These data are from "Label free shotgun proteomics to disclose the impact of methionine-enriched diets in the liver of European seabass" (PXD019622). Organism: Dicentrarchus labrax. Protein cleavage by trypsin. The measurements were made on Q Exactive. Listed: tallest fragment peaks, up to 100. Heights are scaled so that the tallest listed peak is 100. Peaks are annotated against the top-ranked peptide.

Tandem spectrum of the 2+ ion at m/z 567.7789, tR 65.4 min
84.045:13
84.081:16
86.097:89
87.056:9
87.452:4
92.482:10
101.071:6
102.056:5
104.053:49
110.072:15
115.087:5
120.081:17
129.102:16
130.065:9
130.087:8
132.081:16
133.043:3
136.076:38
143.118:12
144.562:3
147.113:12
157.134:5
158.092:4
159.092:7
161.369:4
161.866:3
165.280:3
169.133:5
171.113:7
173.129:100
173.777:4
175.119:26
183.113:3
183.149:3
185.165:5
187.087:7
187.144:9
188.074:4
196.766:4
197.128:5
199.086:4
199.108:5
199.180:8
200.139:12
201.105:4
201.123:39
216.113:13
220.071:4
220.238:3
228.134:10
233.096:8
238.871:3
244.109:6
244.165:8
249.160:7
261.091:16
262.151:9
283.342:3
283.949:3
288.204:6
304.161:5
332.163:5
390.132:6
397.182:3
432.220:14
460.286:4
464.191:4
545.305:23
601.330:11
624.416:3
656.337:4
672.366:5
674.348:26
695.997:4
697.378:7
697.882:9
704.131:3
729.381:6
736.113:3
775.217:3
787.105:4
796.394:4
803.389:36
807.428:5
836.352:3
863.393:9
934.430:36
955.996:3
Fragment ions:
- 175.119: y1
- 304.161: y2
- 432.220: y3
- 545.305: y4
- 674.348: y5
- 803.389: y6
- 934.430: y7
- 201.123: b2
- 332.163: b3
- 158.092: y1-NH3
- 656.337: y5-H2O
- 183.113: b2-H2O
- 173.129: a2
- 233.096: internal ME-CO
- 261.091: internal ME
- 390.132: internal MEE
- 84.045: immonium E-H2O
- 86.097: immonium L/I
- 101.071: immonium Q
- 102.056: immonium E
- 104.053: immonium M
Peptide candidates:
1) SLMEEIQER | confident, 99%
Modified residues: none
Elemental formula: C46H79N13O18S
Mass error: +4.0 ppm
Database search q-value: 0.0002
From protein: Echinoderm microtubule-associated protein-like 4 (LOC127361214, A0A8P4GBP2)
Taxon: Dicentrarchus labrax
Precursor neutral mass: 1133.543 Da